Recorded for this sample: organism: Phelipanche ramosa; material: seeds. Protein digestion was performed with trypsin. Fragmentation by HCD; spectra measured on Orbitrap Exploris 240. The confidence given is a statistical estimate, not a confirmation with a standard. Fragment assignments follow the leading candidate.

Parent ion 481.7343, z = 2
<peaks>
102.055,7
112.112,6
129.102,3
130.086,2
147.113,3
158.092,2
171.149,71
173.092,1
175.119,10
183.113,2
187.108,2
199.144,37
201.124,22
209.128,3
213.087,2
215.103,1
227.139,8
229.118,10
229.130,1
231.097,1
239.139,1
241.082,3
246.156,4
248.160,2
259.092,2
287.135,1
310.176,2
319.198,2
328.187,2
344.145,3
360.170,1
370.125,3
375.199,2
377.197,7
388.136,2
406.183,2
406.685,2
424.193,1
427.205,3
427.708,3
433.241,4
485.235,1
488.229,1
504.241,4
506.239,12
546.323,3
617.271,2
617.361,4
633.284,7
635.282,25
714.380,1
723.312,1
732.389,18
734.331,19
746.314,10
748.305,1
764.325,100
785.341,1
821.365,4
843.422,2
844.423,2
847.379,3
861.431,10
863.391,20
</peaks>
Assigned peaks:
175.119 y1+ +R
246.156 y2+ +A
377.197 y3+ +M
506.239 y4+ +E
635.282 y5+ +E
764.325 y6+ +E
863.391 y7+ +V
199.144 b2+ +VV
328.187 b3+ +E
158.092 y1-NH3+
229.130 y2-NH3+
360.170 y3-NH3+
488.229 y4-H2O+
617.271 y5-H2O+
746.314 y6-H2O+
310.176 b3-H2O+
171.149 a2+
201.124 internal VE-CO
229.118 internal VE
231.097 internal EE-CO
241.082 internal EE-H2O
259.092 internal EE
370.125 internal EEE-H2O
388.136 internal EEE
102.055 E immonium
Leading candidate: VVEEEMAR
Assignment confidence: firm, 99%
Molecular formula: C39H67N11O15S
Precursor mass error: +0.2 ppm
Matched intensity: 72%
Backbone bonds with an ion: 7 of 7
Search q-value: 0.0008
Neutral mass: 961.454 Da